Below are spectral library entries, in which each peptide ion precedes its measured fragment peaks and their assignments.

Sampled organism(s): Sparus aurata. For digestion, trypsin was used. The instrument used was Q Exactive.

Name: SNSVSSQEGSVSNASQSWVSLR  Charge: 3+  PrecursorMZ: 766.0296
158.092   12 [y1-NH3]
159.076   9 [int AS]
159.091   32 [imm. W]
159.113   11 [int SV-CO]
169.060   10
169.096   21 [int SV-H2O]
173.128   18 [int SL-CO]
175.118   48 [y1]
181.060   10
185.055   15 [b2-NH3]
185.091   18
185.164   11
186.087   10 [int NA]
187.107   12 [int SV]
189.086   20
199.180   15
200.138   10
201.123   22 [int SL]
202.082   57 [b2]
211.144   9
212.102   14
213.086   13
215.138   21
216.097   21 [int SQ]
226.118   10
227.102   9
227.175   9
240.133   32
244.093   9
256.129   10 [int SVS-H2O]
258.144   23
271.103   72 [b3-H2O]
273.119   12 [int SNA]
274.137   9 [int SVS]
282.891   10
284.160   54
288.202   12 [y2]
289.113   35 [b3]
299.667   10
302.170   38
309.155   10
325.150   9
325.186   10
337.186   11
342.178   9
343.161   20
345.139   10 [int SQE]
355.160   10
355.197   14
370.171   29 [b4-H2O]
373.207   18
375.234   76 [y3]
388.254   10
397.244   9
415.254   9
442.025   11
453.245   10
468.281   11
474.303   54 [y4]
486.294   10
598.329   16
599.350   97
657.284   16
660.382   48 [y5]
698.419   17
701.372   37
747.411   92 [y6]
785.844   9
793.405   28
827.458   10
875.470   43 [y7]
892.872   11
900.498   33
904.444   15
913.471   9
924.488   9
942.482   17
945.383   11 [b10-H2O]
960.462   18
962.503   100 [y8]
972.424   11
985.927   14
1016.477   18
1019.475   13
1033.541   38 [y9]
1043.534   41
1073.542   11
1096.555   10
1097.552   14
1114.570   47
1132.563   10
1147.582   28 [y10]
1160.578   26
1216.608   9 [y11-H2O]
1217.595   15 [y11-NH3]
1227.654   17
1234.612   53 [y11]
1247.584   17
1255.579   13
1768.024   10
Conf.: secure

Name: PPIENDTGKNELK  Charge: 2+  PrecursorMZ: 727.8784
101.071   9
102.055   11 [imm. E]
110.071   21
110.504   16
114.234   6
114.693   7
117.102   10
123.108   6
126.054   14
129.065   7
129.102   60 [y1-H2O]
130.086   19 [y1-NH3]
136.075   33
142.473   9
144.330   11
144.334   8
147.112   60 [y1]
157.096   8
164.613   7
166.706   7
167.117   9 [a2]
169.060   10
169.097   10
169.871   7
171.076   8
173.127   15
175.118   10
183.148   30
187.927   7
195.112   13 [b2]
196.453   20
196.554   7
199.519   8
201.122   16
211.143   9
215.138   12
216.097   11
217.081   11
228.133   12
233.896   6
240.132   8
243.132   10
244.092   14
256.128   10
258.144   13
260.195   44 [y2]
262.149   9
282.887   11
282.902   7
306.710   8
308.195   14 [b3]
337.185   11
341.217   13
392.612   8
432.254   12
437.240   8 [b4]
442.025   20
503.279   11 [y4]
533.757   10 [b10++]
540.497   8
557.283   8
569.251   9 [int PIEND]
584.283   10
590.802   11
598.279   36 [b11++]
616.289   11
617.292   19
632.813   8
636.812   9
637.300   9
640.823   28
646.314   13
648.826   100
654.820   12 [b12++]
663.385   16
666.307   32 [b6]
670.342   8 [y12-H2O++]
670.838   13 [y12-NH3++]
679.347   55 [y12++]
718.867   22 [precursor-H2O++]
719.306   10
719.367   37 [precursor-NH3++]
736.392   10
758.207   7
785.856   9
789.441   26 [y7]
824.375   20 [b8]
841.398   26
952.466   30 [b9]
960.472   38
961.462   15
1018.516   12 [y9]
1067.518   12
1098.502   8
1147.544   25 [y10]
1195.551   14 [b11]
1199.588   20
1260.637   11 [y11]
1309.637   13
1357.678   16 [y12]
Conf.: secure

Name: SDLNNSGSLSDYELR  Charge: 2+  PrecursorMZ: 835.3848
147.500   20
192.214   22
196.441   31
238.980   27
271.595   22
282.875   30
287.513   23
288.203   32 [y2]
385.173   22
441.987   29
580.309   61 [y4]
782.368   67 [y6]
895.448   53 [y7]
968.667   26
982.480   34 [y8]
1039.506   100 [y9]
1100.916   30
1126.539   70 [y10]
1191.519   30
1240.583   40 [y11]
1241.584   41 [y11 13C]
1355.361   25
1610.701   27
1708.009   26
Conf.: secure